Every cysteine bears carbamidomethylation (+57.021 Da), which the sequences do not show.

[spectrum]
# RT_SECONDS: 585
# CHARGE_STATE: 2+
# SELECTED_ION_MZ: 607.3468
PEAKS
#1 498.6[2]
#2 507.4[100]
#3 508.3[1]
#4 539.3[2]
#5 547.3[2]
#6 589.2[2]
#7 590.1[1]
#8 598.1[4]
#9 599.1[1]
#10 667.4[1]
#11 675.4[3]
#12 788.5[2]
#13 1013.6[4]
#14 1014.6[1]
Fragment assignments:
547.3	y5
675.4	y6
1013.6	y9
507.4	y9 2+
539.3	b5
667.4	b6
1014.6	y9 M+1
Likeliest peptide: SLPQIQSTALR
Assignment confidence: 85%
Modified residues: none | Formula: C52H92N16O17 | Explained intensity: 89% | Cleavages seen: 3 of 10 | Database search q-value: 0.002 | Species: Mus musculus

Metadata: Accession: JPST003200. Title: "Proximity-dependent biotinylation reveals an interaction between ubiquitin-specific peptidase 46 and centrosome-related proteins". Sample organism: Mus musculus. The protease here was trypsin. MS2 resolution: low (0.5 m/z tolerance).